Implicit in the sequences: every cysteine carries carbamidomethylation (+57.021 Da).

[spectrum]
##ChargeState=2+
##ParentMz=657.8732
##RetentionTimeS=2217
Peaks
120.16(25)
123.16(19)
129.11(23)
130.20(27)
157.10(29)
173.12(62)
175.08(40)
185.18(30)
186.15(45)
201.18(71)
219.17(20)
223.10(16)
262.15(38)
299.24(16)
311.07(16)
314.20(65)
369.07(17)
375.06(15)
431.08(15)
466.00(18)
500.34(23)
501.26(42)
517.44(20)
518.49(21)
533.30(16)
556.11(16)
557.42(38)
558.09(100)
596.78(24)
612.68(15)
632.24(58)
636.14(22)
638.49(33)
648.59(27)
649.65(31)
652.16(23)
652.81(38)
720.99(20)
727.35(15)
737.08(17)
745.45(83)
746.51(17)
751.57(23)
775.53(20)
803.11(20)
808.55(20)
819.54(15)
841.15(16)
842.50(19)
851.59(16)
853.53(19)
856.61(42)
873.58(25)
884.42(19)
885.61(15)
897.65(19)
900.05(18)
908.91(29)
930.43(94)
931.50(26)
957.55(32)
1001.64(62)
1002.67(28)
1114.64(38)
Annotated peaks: y1 (175.08) | y5 (517.44) | y6 (632.24) | y7 (745.45) | y8 (873.58) | y9 (930.43) | y9++ (466.00) | y10 (1001.64) | y10++ (501.26) | y11 (1114.64) | y11++ (558.09) | b2 (201.18) | b3 (314.20) | y1-H2O (157.10) | y3-H2O (299.24) | y7-H2O (727.35) | a2 (173.12) | y7 isotope (746.51) | y9 isotope (931.50) | y10 isotope (1002.67)
Putative peptide: SILAGKIDEAAAR (0.99)
Formula: C56H99N17O19 | Calculated mass: 1313.7303 Da | Precursor mass error: +1.2 ppm | Observed mass: 1313.732 Da | Order not shown by the fragments: S1-I2, E9-A12

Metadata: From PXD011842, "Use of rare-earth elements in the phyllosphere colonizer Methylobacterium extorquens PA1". The specimen is from Methylorubrum extorquens PA1. Recorded for this sample: strain: PA1; material: bacterial cells. The peptides come from proteins digested with trypsin. The instrument was Orbitrap Fusion, and the fragmentation method was HCD. Expect fragment mass errors of up to 0.5 m/z.